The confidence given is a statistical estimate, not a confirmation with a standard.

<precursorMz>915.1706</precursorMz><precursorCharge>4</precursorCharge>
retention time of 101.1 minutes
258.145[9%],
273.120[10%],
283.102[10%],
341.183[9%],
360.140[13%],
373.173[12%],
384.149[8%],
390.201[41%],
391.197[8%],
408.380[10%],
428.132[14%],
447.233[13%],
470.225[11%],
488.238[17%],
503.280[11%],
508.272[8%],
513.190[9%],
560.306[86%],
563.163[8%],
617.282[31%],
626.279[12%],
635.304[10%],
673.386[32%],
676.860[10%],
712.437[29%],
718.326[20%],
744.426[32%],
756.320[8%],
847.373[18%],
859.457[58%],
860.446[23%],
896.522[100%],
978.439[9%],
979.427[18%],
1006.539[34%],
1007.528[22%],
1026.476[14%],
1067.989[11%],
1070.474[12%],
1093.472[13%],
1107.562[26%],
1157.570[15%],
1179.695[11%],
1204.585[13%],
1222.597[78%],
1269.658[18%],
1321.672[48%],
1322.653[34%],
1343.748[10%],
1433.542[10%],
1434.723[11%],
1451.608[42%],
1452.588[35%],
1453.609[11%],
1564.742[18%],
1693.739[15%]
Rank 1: [Acetyl]-STKEETFNNENDIEGNTEEIVDTFDALGLNEK, probability 0.99
PTMs: acetylation on the N-terminus
Calculated mass: 3656.6490 Da
Mass error: +1.2 ppm
Explained intensity: 58%
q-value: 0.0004
Protein match: RNA helicase (PF3D7_1468700, Q8IKF0)
Taxon: Plasmodium falciparum
Neutral mass: 3656.653 Da
Labelled peaks: y2-H2O (258.145), int. GNT (273.120), b3-H2O (341.183), int. EET (360.140), y3-NH3 (373.173), y3 (390.201), b4-H2O (470.225), b4 (488.238), y4 (503.280), y5 (560.306), b5 (617.282), y6 (673.386), b6 (718.326), y7 (744.426), b14++ (847.373), y8 (859.457), b8 (979.427), y9 (1006.539), b9 (1093.472), y10 (1107.562), y11-H2O (1204.585), y11 (1222.597), y12 (1321.672), y13 (1434.723), b12 (1451.608), b14 (1693.739)

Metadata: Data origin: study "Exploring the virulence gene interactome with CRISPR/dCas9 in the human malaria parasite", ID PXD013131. The sample under study is from Plasmodium falciparum 3D7. The sample: strain: 3D7. Cleavage enzyme: trypsin. These are HCD spectra acquired on Q Exactive HF-X.